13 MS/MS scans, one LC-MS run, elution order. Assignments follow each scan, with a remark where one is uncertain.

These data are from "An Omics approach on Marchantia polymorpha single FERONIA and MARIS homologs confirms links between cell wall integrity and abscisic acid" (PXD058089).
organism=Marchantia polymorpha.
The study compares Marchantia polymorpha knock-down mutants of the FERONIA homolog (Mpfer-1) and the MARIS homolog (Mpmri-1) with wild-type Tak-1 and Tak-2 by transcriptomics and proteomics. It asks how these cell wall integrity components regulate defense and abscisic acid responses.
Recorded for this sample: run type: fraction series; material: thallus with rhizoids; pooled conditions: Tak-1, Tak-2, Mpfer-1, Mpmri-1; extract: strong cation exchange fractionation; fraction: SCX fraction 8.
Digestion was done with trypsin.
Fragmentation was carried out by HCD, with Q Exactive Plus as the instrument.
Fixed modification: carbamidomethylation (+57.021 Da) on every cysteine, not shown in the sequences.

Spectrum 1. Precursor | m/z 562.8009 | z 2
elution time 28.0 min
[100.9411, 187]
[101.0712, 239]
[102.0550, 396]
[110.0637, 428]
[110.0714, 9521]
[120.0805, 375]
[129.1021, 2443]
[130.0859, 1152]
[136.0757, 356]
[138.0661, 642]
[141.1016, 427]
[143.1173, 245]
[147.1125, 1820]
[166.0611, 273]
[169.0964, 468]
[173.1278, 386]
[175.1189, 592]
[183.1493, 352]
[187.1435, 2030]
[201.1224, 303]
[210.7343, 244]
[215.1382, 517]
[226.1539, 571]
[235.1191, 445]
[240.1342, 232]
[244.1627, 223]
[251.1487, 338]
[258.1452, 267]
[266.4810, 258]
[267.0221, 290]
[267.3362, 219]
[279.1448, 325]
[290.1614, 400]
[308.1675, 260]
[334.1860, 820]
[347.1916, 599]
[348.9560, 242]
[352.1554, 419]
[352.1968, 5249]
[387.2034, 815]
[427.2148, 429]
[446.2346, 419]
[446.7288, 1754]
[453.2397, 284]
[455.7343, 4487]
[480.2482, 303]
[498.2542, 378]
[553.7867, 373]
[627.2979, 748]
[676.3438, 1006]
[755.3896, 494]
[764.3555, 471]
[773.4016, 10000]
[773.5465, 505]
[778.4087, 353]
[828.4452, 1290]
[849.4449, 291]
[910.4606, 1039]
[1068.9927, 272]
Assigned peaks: none
Best candidate: unassigned

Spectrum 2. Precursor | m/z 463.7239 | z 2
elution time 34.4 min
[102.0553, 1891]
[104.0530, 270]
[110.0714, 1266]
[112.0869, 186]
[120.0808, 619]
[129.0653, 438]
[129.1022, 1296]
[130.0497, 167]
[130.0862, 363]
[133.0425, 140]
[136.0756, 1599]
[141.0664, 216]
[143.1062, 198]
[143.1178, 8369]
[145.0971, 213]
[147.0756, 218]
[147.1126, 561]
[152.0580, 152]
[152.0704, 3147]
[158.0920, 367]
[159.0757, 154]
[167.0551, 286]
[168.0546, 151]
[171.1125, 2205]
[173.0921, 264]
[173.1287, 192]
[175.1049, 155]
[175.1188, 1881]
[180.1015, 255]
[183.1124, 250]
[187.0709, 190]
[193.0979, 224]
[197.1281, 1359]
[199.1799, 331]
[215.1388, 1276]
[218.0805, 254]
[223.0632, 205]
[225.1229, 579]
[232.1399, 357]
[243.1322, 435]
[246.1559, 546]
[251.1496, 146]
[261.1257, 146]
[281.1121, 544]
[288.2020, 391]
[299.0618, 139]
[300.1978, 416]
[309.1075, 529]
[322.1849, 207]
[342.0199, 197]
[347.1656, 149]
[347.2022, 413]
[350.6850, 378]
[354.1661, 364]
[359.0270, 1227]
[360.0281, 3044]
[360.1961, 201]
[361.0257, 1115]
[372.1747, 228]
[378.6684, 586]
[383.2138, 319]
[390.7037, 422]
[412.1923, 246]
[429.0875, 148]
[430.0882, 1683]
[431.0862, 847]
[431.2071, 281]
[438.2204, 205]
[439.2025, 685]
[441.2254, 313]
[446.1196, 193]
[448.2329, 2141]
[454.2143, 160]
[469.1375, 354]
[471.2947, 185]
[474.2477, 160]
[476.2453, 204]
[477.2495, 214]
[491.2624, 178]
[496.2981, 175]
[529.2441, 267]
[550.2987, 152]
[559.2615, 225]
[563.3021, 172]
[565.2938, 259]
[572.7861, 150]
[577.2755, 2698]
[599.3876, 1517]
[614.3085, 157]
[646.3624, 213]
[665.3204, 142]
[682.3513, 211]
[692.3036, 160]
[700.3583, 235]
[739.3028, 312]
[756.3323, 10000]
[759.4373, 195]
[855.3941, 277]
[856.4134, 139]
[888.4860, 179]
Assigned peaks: none
Best candidate: unassigned

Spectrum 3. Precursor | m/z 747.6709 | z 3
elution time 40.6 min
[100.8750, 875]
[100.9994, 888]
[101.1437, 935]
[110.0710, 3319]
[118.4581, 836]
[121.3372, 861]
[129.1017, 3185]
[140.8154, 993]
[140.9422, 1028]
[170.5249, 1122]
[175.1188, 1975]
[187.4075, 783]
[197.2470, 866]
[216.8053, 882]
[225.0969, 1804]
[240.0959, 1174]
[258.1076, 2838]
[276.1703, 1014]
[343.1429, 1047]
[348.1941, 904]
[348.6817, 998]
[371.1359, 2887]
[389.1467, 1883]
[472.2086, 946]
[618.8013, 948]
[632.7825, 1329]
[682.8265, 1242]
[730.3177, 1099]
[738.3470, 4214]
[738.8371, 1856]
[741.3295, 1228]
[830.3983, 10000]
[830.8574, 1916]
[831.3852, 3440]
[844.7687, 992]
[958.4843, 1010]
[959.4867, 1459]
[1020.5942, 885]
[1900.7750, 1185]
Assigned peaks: none
Best candidate: unassigned

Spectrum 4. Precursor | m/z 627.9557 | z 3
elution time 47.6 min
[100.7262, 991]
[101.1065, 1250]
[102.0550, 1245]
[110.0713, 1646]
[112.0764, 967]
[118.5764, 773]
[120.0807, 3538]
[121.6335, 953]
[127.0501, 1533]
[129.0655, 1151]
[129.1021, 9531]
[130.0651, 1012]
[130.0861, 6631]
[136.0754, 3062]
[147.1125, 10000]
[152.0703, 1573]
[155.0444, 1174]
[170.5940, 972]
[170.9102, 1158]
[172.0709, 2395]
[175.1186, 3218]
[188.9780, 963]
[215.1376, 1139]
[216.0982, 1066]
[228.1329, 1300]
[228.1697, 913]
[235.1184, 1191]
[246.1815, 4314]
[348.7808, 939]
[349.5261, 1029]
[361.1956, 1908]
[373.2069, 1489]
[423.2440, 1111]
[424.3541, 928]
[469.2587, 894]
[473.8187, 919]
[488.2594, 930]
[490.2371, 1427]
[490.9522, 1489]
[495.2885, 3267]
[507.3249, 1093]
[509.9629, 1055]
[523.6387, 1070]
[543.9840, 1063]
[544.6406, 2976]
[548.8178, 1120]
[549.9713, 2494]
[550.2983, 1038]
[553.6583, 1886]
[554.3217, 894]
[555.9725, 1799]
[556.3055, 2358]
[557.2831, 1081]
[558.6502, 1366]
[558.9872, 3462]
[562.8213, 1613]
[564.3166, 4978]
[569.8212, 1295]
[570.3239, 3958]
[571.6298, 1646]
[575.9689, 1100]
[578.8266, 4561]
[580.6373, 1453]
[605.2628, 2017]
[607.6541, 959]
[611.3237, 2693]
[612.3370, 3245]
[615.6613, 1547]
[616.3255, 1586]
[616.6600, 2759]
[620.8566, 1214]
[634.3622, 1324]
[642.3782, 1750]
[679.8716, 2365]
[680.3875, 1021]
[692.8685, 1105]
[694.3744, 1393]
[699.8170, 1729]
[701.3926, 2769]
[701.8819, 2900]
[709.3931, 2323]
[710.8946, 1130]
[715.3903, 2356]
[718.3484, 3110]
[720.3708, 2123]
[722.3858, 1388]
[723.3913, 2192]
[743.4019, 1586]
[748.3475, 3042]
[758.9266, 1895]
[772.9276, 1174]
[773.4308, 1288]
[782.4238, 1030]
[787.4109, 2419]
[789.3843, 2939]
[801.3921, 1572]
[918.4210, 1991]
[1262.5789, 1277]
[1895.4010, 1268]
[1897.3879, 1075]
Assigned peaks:
175.1186	y1
361.1956	y2
490.2371	y3
605.2628	y4
718.3484	y5
789.3843	y6
918.4210	y7
699.8170	y11^2
748.3475	y12^2
172.0709	b2
155.0444	b2-17
102.0550	Imm-E
110.0713	Imm-H
Best candidate: GNTNPHSQQEALDEWR
Match confidence: good
Calculated monoisotopic mass: 1880.8402 Da
Precursor error: +2.7 ppm
Share of listed intensity explained: 14%
Order not shown by the fragments: G1-N2, T3-N4, H6-Q9

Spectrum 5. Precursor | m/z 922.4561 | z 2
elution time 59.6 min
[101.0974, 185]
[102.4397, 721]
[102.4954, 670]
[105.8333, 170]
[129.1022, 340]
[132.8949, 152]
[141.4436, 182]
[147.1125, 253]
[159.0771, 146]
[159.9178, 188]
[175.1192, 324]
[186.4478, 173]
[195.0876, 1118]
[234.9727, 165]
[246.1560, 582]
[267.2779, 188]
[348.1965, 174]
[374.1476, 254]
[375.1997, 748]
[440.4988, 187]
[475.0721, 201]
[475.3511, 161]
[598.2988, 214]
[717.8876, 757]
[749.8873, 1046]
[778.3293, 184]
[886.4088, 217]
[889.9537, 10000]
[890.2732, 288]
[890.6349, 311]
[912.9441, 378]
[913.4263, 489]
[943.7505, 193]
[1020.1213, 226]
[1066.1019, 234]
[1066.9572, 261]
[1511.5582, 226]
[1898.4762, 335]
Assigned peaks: none
Best candidate: no confident match

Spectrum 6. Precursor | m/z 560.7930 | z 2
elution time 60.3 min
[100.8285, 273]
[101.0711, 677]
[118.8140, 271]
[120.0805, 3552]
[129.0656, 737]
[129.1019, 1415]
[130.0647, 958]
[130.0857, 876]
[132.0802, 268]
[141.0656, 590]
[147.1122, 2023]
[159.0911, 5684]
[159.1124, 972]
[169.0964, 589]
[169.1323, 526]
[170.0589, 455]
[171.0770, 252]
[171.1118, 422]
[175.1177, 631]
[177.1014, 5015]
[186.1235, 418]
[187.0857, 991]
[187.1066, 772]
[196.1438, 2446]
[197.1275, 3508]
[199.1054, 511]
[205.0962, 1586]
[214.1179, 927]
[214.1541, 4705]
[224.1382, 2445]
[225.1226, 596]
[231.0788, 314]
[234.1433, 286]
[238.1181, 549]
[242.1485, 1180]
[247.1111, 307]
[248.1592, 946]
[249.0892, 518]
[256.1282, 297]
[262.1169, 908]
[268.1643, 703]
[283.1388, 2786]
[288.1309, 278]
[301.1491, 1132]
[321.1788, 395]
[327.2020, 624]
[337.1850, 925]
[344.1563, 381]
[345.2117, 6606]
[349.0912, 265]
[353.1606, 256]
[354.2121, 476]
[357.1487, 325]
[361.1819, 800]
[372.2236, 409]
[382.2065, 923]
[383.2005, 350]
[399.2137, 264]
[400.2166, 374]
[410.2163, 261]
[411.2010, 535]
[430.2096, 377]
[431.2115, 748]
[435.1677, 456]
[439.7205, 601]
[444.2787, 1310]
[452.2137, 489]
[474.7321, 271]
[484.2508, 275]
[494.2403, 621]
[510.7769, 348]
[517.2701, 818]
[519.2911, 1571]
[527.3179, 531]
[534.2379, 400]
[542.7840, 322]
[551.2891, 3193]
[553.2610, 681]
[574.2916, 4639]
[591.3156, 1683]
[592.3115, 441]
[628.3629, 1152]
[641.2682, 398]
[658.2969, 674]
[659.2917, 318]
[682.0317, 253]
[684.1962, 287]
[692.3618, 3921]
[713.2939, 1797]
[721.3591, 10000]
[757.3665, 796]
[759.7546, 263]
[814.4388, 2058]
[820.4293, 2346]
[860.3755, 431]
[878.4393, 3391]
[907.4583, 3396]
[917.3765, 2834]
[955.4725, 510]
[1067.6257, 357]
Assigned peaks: none
Best candidate: unidentified
Seems to contain ions of: GFGFCTMSSK/2 at m/z 561.24, with y1 147.1122, b2 205.0962, y2 234.1433, b3 262.1169, y3 321.1788, y4 452.2137, y5 553.2610, y6 713.2939

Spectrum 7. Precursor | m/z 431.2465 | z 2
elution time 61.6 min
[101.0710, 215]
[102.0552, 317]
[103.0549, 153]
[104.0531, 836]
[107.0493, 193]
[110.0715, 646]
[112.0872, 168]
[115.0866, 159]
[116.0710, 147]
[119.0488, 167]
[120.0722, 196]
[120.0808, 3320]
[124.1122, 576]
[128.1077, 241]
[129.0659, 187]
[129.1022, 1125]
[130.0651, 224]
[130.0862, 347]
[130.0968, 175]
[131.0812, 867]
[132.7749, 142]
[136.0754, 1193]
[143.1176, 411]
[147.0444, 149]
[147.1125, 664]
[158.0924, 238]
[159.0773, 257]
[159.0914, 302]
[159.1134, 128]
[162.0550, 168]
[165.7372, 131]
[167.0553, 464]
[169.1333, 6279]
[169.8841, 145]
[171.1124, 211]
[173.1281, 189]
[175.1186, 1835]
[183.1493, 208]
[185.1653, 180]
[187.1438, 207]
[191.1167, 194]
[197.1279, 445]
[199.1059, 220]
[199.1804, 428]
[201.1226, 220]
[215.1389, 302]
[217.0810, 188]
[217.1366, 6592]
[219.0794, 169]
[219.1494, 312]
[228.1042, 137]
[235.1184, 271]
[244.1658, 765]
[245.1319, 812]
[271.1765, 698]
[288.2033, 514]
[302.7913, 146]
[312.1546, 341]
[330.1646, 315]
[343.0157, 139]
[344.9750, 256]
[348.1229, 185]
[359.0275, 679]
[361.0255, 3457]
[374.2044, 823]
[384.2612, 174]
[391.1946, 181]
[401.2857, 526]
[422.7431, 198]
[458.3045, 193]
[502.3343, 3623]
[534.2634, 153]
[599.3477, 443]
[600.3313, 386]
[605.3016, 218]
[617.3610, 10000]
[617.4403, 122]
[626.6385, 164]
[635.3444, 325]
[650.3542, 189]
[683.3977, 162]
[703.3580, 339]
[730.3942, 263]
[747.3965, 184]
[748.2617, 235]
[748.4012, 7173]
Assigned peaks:
175.1186	y1
288.2033	y2
401.2857	y3
502.3343	y4
617.3610	y5
748.4012	y6
245.1319	b2
158.0924	y1-17
271.1765	y2-17
384.2612	y3-17
599.3477	y5-18
600.3313	y5-17
730.3942	y6-18
217.1366	a2
187.1438	int(TL-28)
197.1279	int(TL-18)
215.1389	int(TL)
217.0810	int(DT)
312.1546	int(DTL-18)
330.1646	int(DTL)
348.1229	int(MDT)
104.0531	Imm-M
112.0872	Imm-R-17
Best candidate: IMDTLLR
Match confidence: firm
Calculated monoisotopic mass: 860.4790 Da
Precursor error: -0.6 ppm
Share of listed intensity explained: 54%
Order not shown by the fragments: none

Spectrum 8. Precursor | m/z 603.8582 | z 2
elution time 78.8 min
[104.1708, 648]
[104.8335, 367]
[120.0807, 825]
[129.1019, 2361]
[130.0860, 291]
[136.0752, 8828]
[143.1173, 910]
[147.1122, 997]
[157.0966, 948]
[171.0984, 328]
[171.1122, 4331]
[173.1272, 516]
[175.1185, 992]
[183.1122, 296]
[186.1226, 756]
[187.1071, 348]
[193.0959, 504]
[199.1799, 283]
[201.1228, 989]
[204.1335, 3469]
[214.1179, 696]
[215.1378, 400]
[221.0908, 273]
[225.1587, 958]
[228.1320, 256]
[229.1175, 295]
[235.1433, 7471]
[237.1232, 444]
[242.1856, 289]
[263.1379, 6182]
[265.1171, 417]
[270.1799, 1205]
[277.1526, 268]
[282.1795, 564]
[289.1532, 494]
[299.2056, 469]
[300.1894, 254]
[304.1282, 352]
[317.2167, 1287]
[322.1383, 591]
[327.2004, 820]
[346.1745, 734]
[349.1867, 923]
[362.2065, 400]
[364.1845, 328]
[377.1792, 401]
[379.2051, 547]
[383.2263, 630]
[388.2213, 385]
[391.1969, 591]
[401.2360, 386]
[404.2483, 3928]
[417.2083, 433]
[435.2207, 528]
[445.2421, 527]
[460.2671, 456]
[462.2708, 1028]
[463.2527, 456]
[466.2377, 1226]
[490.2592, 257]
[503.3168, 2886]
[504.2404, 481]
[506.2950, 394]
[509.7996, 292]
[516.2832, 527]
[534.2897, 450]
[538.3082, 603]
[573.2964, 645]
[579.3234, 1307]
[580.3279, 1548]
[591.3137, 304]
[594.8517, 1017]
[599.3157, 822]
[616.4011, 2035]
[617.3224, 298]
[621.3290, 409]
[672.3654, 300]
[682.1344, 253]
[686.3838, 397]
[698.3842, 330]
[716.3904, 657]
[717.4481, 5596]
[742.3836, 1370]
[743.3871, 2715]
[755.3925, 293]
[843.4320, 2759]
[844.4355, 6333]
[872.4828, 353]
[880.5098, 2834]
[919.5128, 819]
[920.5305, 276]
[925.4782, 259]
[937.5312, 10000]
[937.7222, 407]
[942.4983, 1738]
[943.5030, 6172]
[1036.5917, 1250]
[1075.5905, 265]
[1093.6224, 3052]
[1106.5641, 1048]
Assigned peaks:
147.1122	y1
503.3168	y4
937.5312	y8
1036.5917	y9
1093.6224	y10
171.1122	b2
270.1799	b3
129.1019	y1-18
130.0860	y1-17
919.5128	y8-18
460.2671	y8-18^2
509.7996	y9-18^2
538.3082	y10-18^2
686.3838	b7-18
143.1173	a2
242.1856	a3
594.8517	precursor-18^2
391.1969	int(GVFS)
435.2207	int(VFST)
120.0807	Imm-F
Best candidate: IGVFSTVDIKK
Match confidence: fair
Looks chimeric with: VYVTYLSGFR/2 at m/z 602.82, with y1 175.1185, b2 263.1379, b3 362.2065, y3 379.2051, b4 463.2527, y4 466.2377, y5 579.3234, y6 742.3836, y7 843.4320, y8 942.4983

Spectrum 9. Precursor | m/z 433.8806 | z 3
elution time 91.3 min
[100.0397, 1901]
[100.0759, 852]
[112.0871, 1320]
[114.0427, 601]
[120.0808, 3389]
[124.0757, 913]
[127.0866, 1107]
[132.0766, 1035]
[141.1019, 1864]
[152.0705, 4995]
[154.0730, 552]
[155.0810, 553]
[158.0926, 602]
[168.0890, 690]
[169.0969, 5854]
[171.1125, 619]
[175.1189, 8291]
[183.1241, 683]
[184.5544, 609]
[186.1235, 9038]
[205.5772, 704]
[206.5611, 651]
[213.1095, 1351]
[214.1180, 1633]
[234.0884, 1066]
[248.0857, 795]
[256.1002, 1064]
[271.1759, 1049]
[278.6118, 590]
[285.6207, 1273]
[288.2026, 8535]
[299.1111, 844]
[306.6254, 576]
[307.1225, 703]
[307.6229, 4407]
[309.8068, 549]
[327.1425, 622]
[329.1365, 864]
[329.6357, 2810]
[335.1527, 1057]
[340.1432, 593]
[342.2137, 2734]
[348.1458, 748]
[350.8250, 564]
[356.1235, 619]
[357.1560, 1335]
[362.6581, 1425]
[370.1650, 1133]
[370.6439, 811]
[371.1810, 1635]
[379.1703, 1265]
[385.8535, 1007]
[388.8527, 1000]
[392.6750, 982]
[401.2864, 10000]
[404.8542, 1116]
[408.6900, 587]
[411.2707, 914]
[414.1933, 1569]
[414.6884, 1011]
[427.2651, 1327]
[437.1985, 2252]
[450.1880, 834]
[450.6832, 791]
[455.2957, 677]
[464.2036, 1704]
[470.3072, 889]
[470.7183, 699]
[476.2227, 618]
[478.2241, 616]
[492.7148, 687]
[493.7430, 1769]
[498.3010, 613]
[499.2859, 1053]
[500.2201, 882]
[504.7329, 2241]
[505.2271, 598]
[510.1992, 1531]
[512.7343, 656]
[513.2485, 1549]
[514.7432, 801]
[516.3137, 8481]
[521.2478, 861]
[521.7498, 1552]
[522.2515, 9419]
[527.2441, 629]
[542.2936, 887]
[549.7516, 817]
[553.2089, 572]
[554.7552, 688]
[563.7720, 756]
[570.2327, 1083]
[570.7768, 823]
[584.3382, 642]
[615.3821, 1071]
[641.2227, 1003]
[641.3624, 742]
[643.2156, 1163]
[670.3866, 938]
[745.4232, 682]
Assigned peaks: none
Best candidate: no reliable match

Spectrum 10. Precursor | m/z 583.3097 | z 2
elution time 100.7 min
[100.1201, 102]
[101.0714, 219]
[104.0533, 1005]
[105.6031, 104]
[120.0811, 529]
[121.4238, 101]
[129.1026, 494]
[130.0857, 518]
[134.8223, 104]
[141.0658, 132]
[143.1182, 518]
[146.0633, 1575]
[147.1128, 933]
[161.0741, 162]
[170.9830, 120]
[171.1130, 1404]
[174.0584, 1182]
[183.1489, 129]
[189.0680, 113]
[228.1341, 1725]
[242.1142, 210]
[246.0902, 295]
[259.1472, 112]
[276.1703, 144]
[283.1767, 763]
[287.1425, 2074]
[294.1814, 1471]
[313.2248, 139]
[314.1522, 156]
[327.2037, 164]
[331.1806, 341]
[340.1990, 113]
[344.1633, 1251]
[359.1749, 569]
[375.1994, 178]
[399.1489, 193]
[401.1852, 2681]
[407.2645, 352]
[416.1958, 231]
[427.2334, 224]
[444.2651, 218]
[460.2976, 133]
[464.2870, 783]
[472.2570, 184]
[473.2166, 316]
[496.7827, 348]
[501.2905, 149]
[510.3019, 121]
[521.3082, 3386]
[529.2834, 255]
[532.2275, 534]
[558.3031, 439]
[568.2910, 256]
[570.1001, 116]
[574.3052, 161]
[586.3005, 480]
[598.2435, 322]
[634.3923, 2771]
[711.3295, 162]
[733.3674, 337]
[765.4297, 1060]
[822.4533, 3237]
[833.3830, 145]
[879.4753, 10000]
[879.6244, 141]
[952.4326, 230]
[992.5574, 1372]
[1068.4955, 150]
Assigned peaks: none
Best candidate: not identified

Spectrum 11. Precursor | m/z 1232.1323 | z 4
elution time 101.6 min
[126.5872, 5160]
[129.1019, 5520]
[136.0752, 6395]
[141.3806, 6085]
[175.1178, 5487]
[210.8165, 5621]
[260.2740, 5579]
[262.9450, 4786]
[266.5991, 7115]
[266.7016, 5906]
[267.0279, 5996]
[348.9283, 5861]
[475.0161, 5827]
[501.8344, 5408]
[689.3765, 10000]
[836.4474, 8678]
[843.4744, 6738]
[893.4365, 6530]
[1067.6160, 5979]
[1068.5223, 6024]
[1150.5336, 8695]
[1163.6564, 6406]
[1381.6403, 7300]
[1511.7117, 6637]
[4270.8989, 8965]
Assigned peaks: none
Best candidate: unknown

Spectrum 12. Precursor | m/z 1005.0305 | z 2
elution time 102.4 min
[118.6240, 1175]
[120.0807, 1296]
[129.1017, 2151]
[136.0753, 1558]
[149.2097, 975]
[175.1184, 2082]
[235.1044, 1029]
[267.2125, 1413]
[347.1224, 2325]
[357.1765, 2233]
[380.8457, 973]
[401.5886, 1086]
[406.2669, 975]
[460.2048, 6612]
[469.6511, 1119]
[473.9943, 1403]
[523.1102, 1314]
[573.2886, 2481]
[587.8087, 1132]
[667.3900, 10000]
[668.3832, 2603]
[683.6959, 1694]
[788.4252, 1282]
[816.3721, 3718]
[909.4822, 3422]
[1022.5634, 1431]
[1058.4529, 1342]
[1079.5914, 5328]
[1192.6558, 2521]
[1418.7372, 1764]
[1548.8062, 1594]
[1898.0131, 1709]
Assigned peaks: none
Best candidate: unidentified

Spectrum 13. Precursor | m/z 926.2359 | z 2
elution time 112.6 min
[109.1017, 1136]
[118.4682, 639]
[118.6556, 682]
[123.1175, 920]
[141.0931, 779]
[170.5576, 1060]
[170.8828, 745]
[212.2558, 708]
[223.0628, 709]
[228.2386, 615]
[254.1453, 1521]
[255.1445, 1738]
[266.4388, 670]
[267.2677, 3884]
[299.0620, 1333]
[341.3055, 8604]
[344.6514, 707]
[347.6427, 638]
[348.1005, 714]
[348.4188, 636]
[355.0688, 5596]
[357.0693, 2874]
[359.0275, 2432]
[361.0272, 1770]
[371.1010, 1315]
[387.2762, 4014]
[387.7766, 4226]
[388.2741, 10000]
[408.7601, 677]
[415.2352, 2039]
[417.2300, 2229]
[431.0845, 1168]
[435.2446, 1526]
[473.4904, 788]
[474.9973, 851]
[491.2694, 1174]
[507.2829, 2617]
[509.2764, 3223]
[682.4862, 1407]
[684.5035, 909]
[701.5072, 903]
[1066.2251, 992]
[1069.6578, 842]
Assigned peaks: none
Best candidate: no confident match